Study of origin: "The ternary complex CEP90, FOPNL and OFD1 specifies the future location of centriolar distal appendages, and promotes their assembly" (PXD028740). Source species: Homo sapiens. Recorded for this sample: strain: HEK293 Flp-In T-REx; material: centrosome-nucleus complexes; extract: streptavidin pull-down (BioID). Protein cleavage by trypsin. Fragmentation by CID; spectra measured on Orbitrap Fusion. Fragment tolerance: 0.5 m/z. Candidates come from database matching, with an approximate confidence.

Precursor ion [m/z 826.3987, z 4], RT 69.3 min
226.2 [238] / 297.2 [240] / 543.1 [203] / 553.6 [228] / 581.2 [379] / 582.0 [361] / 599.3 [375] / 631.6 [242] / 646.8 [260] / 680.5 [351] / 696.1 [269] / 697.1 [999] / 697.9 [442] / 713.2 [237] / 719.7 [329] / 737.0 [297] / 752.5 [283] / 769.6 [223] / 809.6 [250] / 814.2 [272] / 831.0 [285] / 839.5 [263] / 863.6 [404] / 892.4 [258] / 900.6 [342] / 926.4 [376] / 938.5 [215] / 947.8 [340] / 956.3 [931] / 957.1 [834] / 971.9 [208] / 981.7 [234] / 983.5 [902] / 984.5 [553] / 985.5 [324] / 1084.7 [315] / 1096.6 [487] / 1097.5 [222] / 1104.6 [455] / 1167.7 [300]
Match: VM[Oxidation]SNLVEHNGVLESEAGQPQALGSSGTC[Carbamidomethyl]SSLK (probable)
Formula: C135H224N40O52S2; Calculated mass: 3301.5555 Da; Cleavages seen: 8 of 31; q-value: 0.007; Organism: Homo sapiens; Measured neutral mass: 3301.566 Da; Order taken from the database: V1-A16, G17-Q18, P19-Q20, G26-K32
Explained peaks: 752.5 y7; 839.5 y8; 926.4 y9; 983.5 y10; 1096.6 y11; 1167.7 y12; 697.1 y14 2+; 863.6 b16 2+; 956.3 b18 2+; 984.5 y10 M+1